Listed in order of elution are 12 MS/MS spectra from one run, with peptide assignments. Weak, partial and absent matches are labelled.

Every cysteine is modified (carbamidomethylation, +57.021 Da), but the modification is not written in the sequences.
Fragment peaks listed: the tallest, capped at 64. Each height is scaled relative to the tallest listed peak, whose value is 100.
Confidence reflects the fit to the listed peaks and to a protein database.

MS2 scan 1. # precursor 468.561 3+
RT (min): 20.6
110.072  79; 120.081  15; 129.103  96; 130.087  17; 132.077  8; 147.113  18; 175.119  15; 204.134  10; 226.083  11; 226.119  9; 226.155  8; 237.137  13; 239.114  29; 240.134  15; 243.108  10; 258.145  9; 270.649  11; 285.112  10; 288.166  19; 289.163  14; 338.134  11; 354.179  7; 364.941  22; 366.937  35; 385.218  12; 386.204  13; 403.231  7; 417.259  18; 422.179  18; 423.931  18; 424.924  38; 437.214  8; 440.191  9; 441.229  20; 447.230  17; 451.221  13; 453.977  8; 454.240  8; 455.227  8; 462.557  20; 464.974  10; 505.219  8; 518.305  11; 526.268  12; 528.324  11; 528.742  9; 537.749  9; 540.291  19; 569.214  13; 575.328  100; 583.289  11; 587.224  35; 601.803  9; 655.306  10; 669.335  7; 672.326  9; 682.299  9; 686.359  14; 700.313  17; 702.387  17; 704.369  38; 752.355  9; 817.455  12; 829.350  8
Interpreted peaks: y1 +R 175.119; y2 +N 289.163; y3 +K 417.259; y4 +T 518.305; y5 +G 575.328; y5++ 288.166; y6 +E 704.369; y7 +L 817.455; y9++ +SM[Oxidation] 526.268; y10++ +N 583.289; b2 +HT 239.114; b4 +NS 440.191; b5 +M[Oxidation] 587.224; b6 +L 700.313; b7 +E 829.350; y6-H2O 686.359; b4-H2O 422.179; b5-H2O 569.214; b5-H2O++ 285.112; b6-H2O 682.299; precursor-CH4SO+++ 447.230; precursor-H2O+++ 462.557; imm H 110.072
Best match: HTNSM[Oxidation]LEGTKNR [high]
Chemical formula: C55H94N20O21S
Matched intensity: 47%
Source protein: Tyrosine-protein phosphatase non-receptor type 14 (PTPN14, Q15678)
Protein's organism: Homo sapiens
Stretches of unproven order: H1-T2

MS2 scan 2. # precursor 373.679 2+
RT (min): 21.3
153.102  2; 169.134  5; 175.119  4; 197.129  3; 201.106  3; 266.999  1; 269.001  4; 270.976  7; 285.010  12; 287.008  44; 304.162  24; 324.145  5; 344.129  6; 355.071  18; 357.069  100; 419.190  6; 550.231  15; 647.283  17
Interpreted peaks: y1 +R 175.119; y2 +E 304.162; y3 +D 419.190; y4 +M 550.231; y5 +P 647.283; y5++ 324.145; b2 +VP 197.129; a2 169.134; internal PMD 344.129
Best match: VPMDER [high]
Chemical formula: C30H51N9O11S
Matched intensity: 31%
Source protein: Tyrosine-protein phosphatase non-receptor type 14 (PTPN14, Q15678)
Protein's organism: Homo sapiens
Stretches of unproven order: none

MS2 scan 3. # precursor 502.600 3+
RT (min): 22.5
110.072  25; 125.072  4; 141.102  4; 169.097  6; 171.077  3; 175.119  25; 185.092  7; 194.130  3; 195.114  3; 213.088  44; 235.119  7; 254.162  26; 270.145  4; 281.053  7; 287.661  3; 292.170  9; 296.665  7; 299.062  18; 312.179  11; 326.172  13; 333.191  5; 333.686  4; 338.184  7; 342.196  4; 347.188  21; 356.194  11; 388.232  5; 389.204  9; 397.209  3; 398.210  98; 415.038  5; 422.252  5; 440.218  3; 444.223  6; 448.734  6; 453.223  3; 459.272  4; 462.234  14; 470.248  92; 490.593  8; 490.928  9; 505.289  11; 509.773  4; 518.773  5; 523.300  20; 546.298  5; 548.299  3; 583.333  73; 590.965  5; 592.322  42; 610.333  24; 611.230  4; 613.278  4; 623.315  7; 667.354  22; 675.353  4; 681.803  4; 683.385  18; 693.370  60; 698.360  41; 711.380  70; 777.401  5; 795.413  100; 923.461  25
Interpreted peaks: y1 +R 175.119; y2 +H 312.179; y4 +AS 470.248; y5 +L 583.333; y5++ 292.170; y6 +D 698.360; y7 +P 795.413; y7++ 398.210; y8++ +T 448.734; b2 +PR 254.162; b4 +PA 422.252; b5 +T 523.300; b6 +S 610.333; b7 +T 711.380; b7++ 356.194; b9 +PD 923.461; b9++ 462.234; b10++ +L 518.773; y4-NH3 453.223; y7-H2O 777.401; y7-H2O++ 389.204; y8-NH3++ 440.218; b5-H2O 505.289; b6-H2O 592.322; b6-H2O++ 296.665; b7-H2O 693.370; b7-H2O++ 347.188; b10-H2O++ 509.773; a7 683.385; internal PA-CO 141.102; internal PA 169.097; internal PD-CO 185.092; internal PD 213.088; internal PAT 270.145; internal PDL 326.172; internal PDLA 397.209; imm H 110.072
Best match: PRPATSTPDLASHR [high]
Chemical formula: C63H104N22O21
Matched intensity: 85%
Source protein: Tyrosine-protein phosphatase non-receptor type 14 (PTPN14, Q15678)
Protein's organism: Homo sapiens
Stretches of unproven order: P1-R2, P3-A4, A11-S12

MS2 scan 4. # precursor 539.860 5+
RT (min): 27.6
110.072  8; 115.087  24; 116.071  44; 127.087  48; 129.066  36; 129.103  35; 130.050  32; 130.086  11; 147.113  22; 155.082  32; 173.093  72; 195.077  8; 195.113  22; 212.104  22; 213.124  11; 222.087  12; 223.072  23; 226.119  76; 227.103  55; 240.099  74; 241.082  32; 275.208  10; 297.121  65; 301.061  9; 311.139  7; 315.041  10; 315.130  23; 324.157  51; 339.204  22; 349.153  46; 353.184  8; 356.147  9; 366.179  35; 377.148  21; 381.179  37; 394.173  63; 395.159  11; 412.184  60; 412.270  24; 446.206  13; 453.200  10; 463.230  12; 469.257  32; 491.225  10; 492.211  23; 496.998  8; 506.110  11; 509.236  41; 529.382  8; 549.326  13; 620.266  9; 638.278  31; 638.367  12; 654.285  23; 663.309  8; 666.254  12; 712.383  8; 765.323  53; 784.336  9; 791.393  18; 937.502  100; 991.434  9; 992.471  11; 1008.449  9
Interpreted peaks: y1 +K 147.113; y2 +K 275.208; y3 +H 412.270; y4 +H 549.326; y5 +Y 712.383; y7 +PQ 937.502; y7++ 469.257; b3 +EQG 315.130; b4 +P 412.184; b5 +P 509.236; b6 +E 638.278; y1-H2O 129.103; y1-NH3 130.086; b2-H2O 240.099; b2-NH3 241.082; b3-H2O 297.121; b4-H2O 394.173; b4-NH3 395.159; b5-H2O 491.225; b5-NH3 492.211; b6-H2O 620.266; internal PPE 324.157; internal PQL 339.204; internal PEE 356.147; internal HEV 366.179; internal GPPE 381.179; internal PPEE 453.200; internal HEVP 463.230; internal PQYHHK 791.393; imm H 110.072
Best match: EQGPPEEGSGSHEVPQLPQYHHKK [fairly high]
Chemical formula: C117H175N35O39
Matched intensity: 53%
Source protein: Tyrosine-protein phosphatase non-receptor type 14 (PTPN14, Q15678)
Protein's organism: Homo sapiens
Stretches of unproven order: E1-G3, E7-L17, P18-Q19

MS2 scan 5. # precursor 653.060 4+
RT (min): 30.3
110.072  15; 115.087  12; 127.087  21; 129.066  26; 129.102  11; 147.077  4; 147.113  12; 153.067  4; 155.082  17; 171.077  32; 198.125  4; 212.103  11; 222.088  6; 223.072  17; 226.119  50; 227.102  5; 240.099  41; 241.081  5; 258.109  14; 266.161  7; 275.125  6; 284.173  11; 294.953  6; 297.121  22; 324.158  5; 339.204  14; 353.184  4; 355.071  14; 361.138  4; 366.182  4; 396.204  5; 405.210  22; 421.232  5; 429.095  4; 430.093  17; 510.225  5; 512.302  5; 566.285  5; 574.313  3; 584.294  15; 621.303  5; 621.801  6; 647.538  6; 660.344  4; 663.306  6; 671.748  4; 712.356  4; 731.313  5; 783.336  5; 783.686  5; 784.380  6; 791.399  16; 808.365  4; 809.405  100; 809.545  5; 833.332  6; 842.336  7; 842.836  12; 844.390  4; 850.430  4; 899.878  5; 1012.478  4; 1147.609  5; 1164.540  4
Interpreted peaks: y1 +K 147.113; y2 +H 284.173; y3 +H 421.232; y4 +Y 584.294; y5 +Q 712.356; y6 +P 809.405; y6++ 405.210; y9 +PQL 1147.609; y9++ 574.313; y1-H2O 129.102; y2-H2O 266.161; y4-H2O 566.285; y13-H2O++ 791.399; internal PPE 324.158; internal PQL 339.204; internal HEV 366.182; internal PPEEG 510.225; internal PQYHH 663.306; imm H 110.072
Best match: [Acetyl]-EQGPPEEGSGSHEVPQLPQYHHK [fairly high]
Chemical formula: C113H165N33O39
Matched intensity: 37%
Source protein: Tyrosine-protein phosphatase non-receptor type 14 (PTPN14, Q15678)
Protein's organism: Homo sapiens
Stretches of unproven order: E1-V14, P15-L17

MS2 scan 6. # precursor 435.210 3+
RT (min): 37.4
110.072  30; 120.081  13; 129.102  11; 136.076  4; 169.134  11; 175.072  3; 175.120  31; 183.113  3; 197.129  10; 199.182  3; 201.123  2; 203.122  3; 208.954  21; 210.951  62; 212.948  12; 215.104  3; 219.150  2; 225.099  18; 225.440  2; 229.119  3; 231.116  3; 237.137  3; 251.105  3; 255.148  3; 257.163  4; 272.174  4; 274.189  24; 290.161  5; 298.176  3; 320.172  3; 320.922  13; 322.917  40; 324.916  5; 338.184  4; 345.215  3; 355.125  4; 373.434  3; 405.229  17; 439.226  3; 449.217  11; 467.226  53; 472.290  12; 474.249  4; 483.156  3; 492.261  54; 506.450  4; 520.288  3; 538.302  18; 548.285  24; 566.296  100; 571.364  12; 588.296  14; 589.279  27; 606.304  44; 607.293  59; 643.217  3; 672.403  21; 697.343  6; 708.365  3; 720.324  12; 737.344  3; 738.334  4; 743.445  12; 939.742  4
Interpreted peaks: y1 +R 175.120; y2 +V 274.189; y3 +M 405.229; y3++ 203.122; y4 +S 492.261; y5 +N[Deamidated] 607.293; y6 +M 738.334; b2 +HS 225.099; b3 +L 338.184; b4 +E 467.226; b5 +V 566.296; b6 +M 697.343; y2-NH3 257.163; y4-H2O 474.249; y5-H2O 589.279; y6-H2O 720.324; b3-H2O 320.172; b4-H2O 449.217; b5-H2O 548.285; a5 538.302; internal SL-H2O 183.113; internal SL 201.123; internal EV 229.119; internal VM 231.116; imm H 110.072
Best match: HSLEVMN[Deamidated]SMVR [high]
Chemical formula: C53H90N16O18S2
Matched intensity: 57%
Source protein: Tyrosine-protein phosphatase non-receptor type 14 (PTPN14, Q15678)
Protein's organism: Homo sapiens
Stretches of unproven order: H1-S2

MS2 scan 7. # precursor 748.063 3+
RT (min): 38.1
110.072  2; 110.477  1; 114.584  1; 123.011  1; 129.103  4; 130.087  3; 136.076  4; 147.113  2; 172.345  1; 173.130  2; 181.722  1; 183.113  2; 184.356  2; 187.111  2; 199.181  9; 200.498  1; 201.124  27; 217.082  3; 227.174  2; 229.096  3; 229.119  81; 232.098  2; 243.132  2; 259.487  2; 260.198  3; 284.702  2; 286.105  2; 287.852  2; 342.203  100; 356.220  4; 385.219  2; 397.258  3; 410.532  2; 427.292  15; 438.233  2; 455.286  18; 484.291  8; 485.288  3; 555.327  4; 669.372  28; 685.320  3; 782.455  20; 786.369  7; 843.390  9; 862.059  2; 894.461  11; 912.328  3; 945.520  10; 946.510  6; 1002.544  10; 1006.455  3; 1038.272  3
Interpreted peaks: y1 +K 147.113; y2 +I 260.198; y3 +H 397.258; y4 +S 484.291; y5 +A 555.327; y6 +N 669.372; y7 +I 782.455; y8 +Y 945.520; y9 +G 1002.544; y16++ 894.461; b2 +VE 229.119; b3 +L 342.203; b4 +I 455.286; y1-H2O 129.103; y1-NH3 130.087; a2 201.124; a4 427.292; internal ELI 356.220; internal PTKEN[Deamidated]N 685.320; imm H 110.072; imm Y 136.076
Best match: VELIPTKEN[Deamidated]NTGYINASHIK [low] / VELIPTKENN[Deamidated]TGYINASHIK [low]
Too few site-determining ions to place the modification firmly.
Source protein: Tyrosine-protein phosphatase non-receptor type 14 (PTPN14, Q15678)
Protein's organism: Homo sapiens

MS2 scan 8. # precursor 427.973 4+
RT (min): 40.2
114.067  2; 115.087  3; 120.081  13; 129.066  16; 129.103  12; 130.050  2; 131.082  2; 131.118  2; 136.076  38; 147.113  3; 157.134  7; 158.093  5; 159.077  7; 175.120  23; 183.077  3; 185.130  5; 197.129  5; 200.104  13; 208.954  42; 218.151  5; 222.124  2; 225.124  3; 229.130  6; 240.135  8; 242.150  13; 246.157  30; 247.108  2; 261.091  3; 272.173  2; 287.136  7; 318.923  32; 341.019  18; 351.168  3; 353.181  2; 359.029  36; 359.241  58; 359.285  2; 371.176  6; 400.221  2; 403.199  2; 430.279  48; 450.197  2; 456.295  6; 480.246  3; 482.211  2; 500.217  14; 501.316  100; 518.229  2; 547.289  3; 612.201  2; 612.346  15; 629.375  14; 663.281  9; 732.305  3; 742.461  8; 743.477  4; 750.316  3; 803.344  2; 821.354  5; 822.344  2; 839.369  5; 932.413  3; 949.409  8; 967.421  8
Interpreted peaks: y1 +R 175.120; y2 +A 246.157; y3 +L 359.241; y4 +A 430.279; y5 +A 501.316; y6 +Q 629.375; y7 +L 742.461; b4 518.229; b7 +YSA 839.369; b8 +Q 967.421; y1-NH3 158.093; y2-NH3 229.130; y6-NH3 612.346; b2-H2O 240.135; b3-H2O 371.176; b4-H2O 500.217; b5-H2O 663.281; b6-H2O 750.316; b7-H2O 821.354; b7-NH3 822.344; b8-H2O 949.409; internal SA-CO 131.082; internal AL-CO 157.134; internal SA 159.077; internal AL 185.130; internal AQ 200.104; internal QL 242.150; internal ME 261.091; internal SAQ 287.136; internal SAQL 400.221; internal YSAQ 450.197; imm Y 136.076
Best match: EKMEYSAQLQAALAR [high]
Chemical formula: C73H121N21O24S
Matched intensity: 67%
Source protein: Tyrosine-protein phosphatase non-receptor type 14 (PTPN14, Q15678)
Protein's organism: Homo sapiens
Stretches of unproven order: E1-E4, Y5-A7

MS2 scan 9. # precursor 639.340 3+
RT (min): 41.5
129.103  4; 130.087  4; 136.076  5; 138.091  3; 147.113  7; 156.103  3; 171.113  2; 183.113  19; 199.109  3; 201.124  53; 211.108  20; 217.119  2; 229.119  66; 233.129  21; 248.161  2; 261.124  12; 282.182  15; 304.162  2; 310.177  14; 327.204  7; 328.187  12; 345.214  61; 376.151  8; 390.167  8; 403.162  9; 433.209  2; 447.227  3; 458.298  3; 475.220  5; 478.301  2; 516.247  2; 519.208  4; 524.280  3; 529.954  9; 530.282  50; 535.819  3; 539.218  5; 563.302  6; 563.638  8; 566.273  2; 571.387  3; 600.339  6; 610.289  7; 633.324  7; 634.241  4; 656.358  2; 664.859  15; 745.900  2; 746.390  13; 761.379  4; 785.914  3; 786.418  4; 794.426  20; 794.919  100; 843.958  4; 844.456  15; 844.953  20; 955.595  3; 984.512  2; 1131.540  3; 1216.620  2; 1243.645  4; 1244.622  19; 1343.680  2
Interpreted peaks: y1 +K 147.113; y2 +T 248.161; y3 +P 345.214; y4 +I 458.298; y5 +L 571.387; y8 +RVE 955.595; y8++ 478.301; y9++ +N[Deamidated] 535.819; y10++ +E 600.339; y11++ +E 664.859; y12++ +Y 746.390; y13++ +P 794.919; y13+++ 530.282; y14++ +V 844.456; y14+++ 563.302; b2 +EV 229.119; b3 +V 328.187; y1-H2O 129.103; y1-NH3 130.087; y3-H2O 327.204; y13-H2O++ 785.914; b2-H2O 211.108; b3-H2O 310.177; a2 201.124; internal PT-CO 171.113; internal PT 199.109; internal PY-CO 233.129; internal PY 261.124; internal PYE 390.167; internal PYEE 519.208; internal PYEEN[Deamidated] 634.241; imm Y 136.076; y14+++ isotope 563.638; y13-H2O++ isotope 786.418; y14++ isotope 844.953
Best match: EVVPYEEN[Deamidated]RVELIPTK [high]
Chemical formula: C86H138N20O29
Matched intensity: 77%
Source protein: Tyrosine-protein phosphatase non-receptor type 14 (PTPN14, Q15678)
Protein's organism: Homo sapiens
Stretches of unproven order: E1-V2, R9-E11

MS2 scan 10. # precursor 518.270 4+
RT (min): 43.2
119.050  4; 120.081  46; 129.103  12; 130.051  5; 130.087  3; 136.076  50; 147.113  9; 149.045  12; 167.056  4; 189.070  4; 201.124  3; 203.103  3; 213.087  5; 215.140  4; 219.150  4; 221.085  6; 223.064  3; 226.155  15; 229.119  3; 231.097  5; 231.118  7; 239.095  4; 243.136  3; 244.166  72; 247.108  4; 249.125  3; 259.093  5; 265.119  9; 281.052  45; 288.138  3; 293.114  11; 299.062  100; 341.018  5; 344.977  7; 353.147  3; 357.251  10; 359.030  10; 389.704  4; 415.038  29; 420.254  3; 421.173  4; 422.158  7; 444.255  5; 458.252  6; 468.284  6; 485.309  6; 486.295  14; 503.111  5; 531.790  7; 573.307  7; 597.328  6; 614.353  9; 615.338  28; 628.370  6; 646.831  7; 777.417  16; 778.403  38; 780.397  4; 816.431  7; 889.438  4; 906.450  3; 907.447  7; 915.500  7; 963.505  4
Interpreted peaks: y1 +K 147.113; y2 +P 244.166; y3 +I 357.251; y4 +Q[Deamidated] 486.295; y5 +E 615.338; y6 +Y 778.403; y6++ 389.704; y7 +E 907.447; b2++ +KK 129.103; b5 +LEE 628.370; b7 +GM 816.431; b8 +V 915.500; b8++ 458.252; b9++ +F 531.790; b11++ +TE 646.831; y1-NH3 130.087; y2-H2O 226.155; y4-H2O 468.284; y5-H2O 597.328; y7-H2O 889.438; b10-H2O++ 573.307; internal GM 189.070; internal TE-CO 203.103; internal TE-H2O 213.087; internal LE-CO 215.140; internal TE 231.097; internal MV 231.118; internal LE 243.136; internal FT 249.125; internal EE 259.093; internal EY-CO 265.119; internal GMV 288.138; internal EY 293.114; internal EYE 422.158; imm F 120.081; imm Y 136.076
Best match: KKLEEGMVFTEYEQ[Deamidated]IPK [high]
Chemical formula: C94H148N20O30S
Matched intensity: 58%
Source protein: Tyrosine-protein phosphatase non-receptor type 14 (PTPN14, Q15678)
Protein's organism: Homo sapiens
Stretches of unproven order: L3-E5, G6-M7

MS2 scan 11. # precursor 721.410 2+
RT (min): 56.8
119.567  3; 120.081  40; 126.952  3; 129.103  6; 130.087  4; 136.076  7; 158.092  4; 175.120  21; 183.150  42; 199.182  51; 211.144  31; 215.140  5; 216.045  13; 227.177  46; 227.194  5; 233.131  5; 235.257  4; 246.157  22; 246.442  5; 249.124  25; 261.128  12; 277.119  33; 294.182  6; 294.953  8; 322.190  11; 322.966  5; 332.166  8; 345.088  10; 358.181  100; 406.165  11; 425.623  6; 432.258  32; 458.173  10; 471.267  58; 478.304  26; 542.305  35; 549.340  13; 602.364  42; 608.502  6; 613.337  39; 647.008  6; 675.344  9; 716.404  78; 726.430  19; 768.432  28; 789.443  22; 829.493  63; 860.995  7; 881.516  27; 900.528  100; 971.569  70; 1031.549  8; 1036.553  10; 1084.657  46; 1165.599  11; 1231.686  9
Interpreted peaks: y1 +R 175.120; y2 +A 246.157; y4 +SV 432.258; y6 +GL 602.364; y7 +N 716.404; y8 +L 829.493; y9 +A 900.528; y10 +A 971.569; y11 +L 1084.657; y12 +M[Oxidation] 1231.686; b2 +PL 211.144; b3 +M[Oxidation] 358.181; b4 +L 471.267; b5 +A 542.305; b6 +A 613.337; b7 +L 726.430; y1-NH3 158.092; b3-CH4SO 294.182; b5-CH4SO 478.304; b6-CH4SO 549.340; a2 183.150; internal LM[Oxidation]-CO 233.131; internal LM[Oxidation] 261.128; internal M[Oxidation]LA 332.166
Best match: PLM[Oxidation]LAALNGLSVAR [fairly high]
Chemical formula: C63H112N18O18S
Matched intensity: 66%
Source protein: Tyrosine-protein phosphatase non-receptor type 14 (PTPN14, Q15678)
Protein's organism: Homo sapiens
Stretches of unproven order: P1-L2, G9-L10, S11-V12

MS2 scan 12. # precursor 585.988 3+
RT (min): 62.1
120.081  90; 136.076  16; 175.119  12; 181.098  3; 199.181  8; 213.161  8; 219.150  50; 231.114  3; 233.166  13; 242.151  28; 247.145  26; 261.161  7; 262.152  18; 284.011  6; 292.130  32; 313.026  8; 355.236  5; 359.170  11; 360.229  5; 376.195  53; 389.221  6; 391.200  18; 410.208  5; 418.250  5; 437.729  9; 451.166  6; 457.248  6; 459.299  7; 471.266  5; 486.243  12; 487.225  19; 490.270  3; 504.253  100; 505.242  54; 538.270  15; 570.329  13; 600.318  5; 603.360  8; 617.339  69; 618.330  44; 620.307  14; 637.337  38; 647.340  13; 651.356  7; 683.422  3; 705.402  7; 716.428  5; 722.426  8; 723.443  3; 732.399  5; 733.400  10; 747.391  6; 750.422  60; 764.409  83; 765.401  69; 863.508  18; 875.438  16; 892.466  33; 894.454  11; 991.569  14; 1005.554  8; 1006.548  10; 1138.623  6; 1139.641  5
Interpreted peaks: y1 +R 175.119; y2 +S 262.152; y3 +N 376.195; y4 +Q 504.253; y5 +L 617.339; y6 +F 764.409; y7 +Q 892.466; y8 +I 1005.554; b2 +FV 247.145; b3 +Y 410.208; b4 +Q 538.270; b5 +V 637.337; b6 +L 750.422; b7 +I 863.508; b8 +Q 991.569; b9 +F 1138.623; y3-NH3 359.170; y4-H2O 486.243; y4-NH3 487.225; y5-NH3 600.318; y7-NH3 875.438; y7-H2O++ 437.729; b5-NH3 620.307; b6-NH3 733.400; a2 219.150; a6 722.426; internal VL 213.161; internal FL-CO 233.166; internal IQ 242.151; internal FL 261.161; internal YQ 292.130; internal LIQ 355.236; internal IQF 389.221; internal VYQ 391.200; internal VYQV 490.270; imm F 120.081; imm Y 136.076
Best match: FVYQVLIQFLQNSR picked at isotope +1 [fairly high]
Chemical formula: C83H127N21O21
Matched intensity: 74%
Source protein: Tyrosine-protein phosphatase non-receptor type 14 (PTPN14, Q15678)
Protein's organism: Homo sapiens
Stretches of unproven order: F1-V2

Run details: Organism: Homo sapiens. The sample was digested using trypsin. Ions fragmented via HCD.